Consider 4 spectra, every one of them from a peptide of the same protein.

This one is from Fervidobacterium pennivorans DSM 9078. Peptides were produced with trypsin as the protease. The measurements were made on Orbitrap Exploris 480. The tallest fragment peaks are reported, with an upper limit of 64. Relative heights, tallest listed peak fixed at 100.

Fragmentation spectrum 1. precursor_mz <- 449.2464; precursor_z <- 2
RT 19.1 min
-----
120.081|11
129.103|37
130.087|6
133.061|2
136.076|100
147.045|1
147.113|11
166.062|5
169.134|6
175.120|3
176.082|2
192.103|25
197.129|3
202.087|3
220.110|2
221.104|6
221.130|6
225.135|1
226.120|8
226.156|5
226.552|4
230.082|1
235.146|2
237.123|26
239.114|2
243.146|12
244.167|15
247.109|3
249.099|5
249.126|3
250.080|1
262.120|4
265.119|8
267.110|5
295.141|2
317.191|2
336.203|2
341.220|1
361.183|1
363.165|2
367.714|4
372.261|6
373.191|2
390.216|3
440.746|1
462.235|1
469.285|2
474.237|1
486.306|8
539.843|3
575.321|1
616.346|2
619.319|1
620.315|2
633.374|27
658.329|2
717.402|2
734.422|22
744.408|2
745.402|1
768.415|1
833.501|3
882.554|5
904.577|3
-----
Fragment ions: y1 +K (147.113), y2 +P (244.167), y3 +K (372.261), y4 +N (486.306), y5 +F (633.374), y5^2+ (317.191), y6 +T (734.422), y6^2+ (367.714), b2 +YT (265.119), y1-H2O (129.103), y1-NH3 (130.087), y2-H2O (226.156), y4-NH3^2+ (235.146), y5-NH3 (616.346), y6-NH3 (717.402), b2-H2O (247.109), a2 (237.123), TF-CO internal (221.130), NK internal (243.146), TF internal (249.126), FN internal (262.120), TFN internal (363.165), FNK internal (390.216), imm. F (120.081), imm. Y (136.076)
What it could be:
- YTFNKPK (prob. 0.99)

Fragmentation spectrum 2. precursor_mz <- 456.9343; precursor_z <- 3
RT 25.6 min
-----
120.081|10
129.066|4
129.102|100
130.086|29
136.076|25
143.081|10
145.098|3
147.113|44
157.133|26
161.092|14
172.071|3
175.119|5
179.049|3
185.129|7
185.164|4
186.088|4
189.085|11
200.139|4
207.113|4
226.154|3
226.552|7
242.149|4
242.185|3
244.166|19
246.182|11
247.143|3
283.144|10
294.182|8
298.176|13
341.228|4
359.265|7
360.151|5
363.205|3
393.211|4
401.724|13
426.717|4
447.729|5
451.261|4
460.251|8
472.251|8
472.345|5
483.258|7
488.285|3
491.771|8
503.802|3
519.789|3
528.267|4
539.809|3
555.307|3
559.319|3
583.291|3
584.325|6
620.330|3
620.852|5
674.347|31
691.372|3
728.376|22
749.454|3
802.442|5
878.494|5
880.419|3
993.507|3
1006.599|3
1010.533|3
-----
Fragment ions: y1 +K (147.113), y2 +V (246.182), y3 +L (359.265), y4 +I (472.345), y6 +NY (749.454), y7 +E (878.494), y8 +K (1006.599), y8^2+ (503.802), y10^2+ +YA (620.852), b3 +KYA (363.205), b5 +KE (620.330), b8 +NYI (1010.533), y1-H2O (129.102), y1-NH3 (130.086), b7-NH3 (880.419), b8-NH3 (993.507), precursor-NH3^3+ (451.261), imm. Y (136.076)
What it could be:
- KYAKENYILVK (prob. 0.99)

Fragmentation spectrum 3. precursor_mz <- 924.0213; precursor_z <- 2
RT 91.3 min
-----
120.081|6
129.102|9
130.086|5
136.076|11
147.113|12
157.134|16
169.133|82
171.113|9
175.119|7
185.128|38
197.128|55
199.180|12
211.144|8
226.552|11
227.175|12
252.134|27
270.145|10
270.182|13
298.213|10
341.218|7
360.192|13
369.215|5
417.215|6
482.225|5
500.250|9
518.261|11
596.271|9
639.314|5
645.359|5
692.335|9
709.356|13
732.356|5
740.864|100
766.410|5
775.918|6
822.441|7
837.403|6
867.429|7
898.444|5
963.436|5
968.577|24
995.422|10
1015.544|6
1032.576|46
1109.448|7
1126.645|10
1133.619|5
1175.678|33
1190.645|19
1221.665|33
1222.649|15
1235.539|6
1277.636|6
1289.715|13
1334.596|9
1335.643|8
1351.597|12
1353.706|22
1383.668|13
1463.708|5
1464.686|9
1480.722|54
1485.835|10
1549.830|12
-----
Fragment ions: y1 +K (147.113), y4 +TM(ox)S (482.225), y5 +N (596.271), y6 +L (709.356), y7 +I (822.441), y9 +PL (1032.576), y10 +T (1133.619), y11 +G (1190.645), y12 +Y (1353.706), y14 +PV (1549.830), b2 +AL (185.128), b3 +I (298.213), y1-H2O (129.102), y1-NH3 (130.086), y6-CH4SO (645.359), y6-NH3 (692.335), y9-CH4SO (968.577), y9-NH3 (1015.544), y11-CH4SO (1126.645), y12-CH4SO (1289.715), y14-CH4SO (1485.835), y14-H2O^2+ (766.410), a2 (157.134), ILN internal (341.218), PVY internal (360.192), GTPL internal (369.215), PVYG internal (417.215), PVYGT internal (518.261), imm. Y (136.076)
What it could be:
- ALIPVYGTPLILNTM(ox)SK (prob. 0.99)

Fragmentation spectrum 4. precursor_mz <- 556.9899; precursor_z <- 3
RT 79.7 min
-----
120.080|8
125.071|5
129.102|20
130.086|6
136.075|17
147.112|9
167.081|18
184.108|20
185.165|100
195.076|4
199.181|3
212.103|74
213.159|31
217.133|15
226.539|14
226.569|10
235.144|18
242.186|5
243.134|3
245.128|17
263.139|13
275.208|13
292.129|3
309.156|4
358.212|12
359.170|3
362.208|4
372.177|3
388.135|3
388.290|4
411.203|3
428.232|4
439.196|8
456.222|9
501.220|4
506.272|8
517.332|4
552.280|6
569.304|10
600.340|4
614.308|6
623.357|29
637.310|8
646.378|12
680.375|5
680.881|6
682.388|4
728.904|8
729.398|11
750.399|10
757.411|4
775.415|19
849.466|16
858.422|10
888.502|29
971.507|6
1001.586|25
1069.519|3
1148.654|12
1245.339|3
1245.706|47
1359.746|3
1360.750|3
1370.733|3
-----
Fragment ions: y1 +K (147.112), y2 +K (275.208), y3 +I (388.290), y4 +E (517.332), y5 +E (646.378), y6 +E (775.415), y7 +L (888.502), y8 +L (1001.586), y9 +F (1148.654), y10 +P (1245.706), y10^2+ (623.357), y11 +N (1359.746), y11^2+ (680.375), y12^2+ +P (728.904), b2 +IV (213.159), y1-H2O (129.102), y1-NH3 (130.086), y6-H2O (757.411), a2 (185.165), PN-CO internal (184.108), PN internal (212.103), PF-CO internal (217.133), IK internal (242.186), LE internal (243.134), PF internal (245.128), PNP internal (309.156), PFL internal (358.212), NPF internal (359.170), LEE internal (372.177), EEE internal (388.135), PNPF internal (456.222), LEEE internal (501.220), PNPFL internal (569.304), PFLLE internal (600.340), PNPFLL internal (682.388), imm. F (120.080), y11^2+ isotope (680.881), y11 isotope (1360.750)
What it could be:
- IVPNPFLLEEEIKK (prob. 0.99)
Apparently also in the isolation window: YVVLMPFSR/2 at m/z 556.30, with b2 (263.139), b3 (362.208), y4 (506.272), y5 (637.310), y6 (750.399), y7 (849.466)

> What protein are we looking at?
Nucleoside-diphosphate-sugar pyrophosphorylase family protein (Ferpe_1864, H9UEH1).

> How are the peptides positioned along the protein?
YTFNKPK (21-27), ALIPVYGTPLILNTMSK (28-44), KYAKENYILVK (67-77), IVPNPFLLEEEIKK (340-353).

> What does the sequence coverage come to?
The peptides include 49 of the 498 residues of the protein (10%).